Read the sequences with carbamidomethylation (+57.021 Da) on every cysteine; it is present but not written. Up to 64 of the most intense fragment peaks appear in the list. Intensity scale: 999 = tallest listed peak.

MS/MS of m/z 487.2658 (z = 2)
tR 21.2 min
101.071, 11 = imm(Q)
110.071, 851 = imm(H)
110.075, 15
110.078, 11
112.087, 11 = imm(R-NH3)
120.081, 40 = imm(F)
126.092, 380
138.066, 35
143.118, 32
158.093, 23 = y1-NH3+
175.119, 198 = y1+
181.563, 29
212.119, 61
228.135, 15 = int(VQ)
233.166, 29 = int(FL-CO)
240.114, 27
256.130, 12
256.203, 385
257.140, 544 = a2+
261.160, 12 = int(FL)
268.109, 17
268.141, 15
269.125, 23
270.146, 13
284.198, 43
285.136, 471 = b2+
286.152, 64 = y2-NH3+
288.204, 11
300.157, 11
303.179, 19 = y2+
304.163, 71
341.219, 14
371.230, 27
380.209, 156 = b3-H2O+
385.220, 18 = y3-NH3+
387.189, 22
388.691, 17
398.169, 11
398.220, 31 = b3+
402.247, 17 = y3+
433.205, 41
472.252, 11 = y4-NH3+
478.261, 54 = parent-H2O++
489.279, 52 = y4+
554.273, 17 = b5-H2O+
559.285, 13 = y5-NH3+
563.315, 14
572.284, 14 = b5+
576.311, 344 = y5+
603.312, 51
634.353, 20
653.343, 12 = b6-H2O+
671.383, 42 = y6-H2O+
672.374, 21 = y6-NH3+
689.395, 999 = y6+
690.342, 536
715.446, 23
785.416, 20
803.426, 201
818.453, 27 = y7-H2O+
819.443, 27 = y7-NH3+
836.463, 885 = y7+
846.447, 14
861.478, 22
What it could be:
* HFLSSVQR (confident)
Modified residues: none | Elemental formula: C43H68N14O12 | Calculated mass: 972.5141 Da | Precursor error: +3.0 ppm | Matched intensity: 69% | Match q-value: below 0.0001 | Residues the ladder does not order: none

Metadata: The sample was sourced from Saccharomyces cerevisiae. Sample conditions: material: cells; medium: medium lacking leucine and uracil. Enzyme used for proteolysis: trypsin. Acquisition details: instrument Orbitrap Eclipse, fragmentation HCD.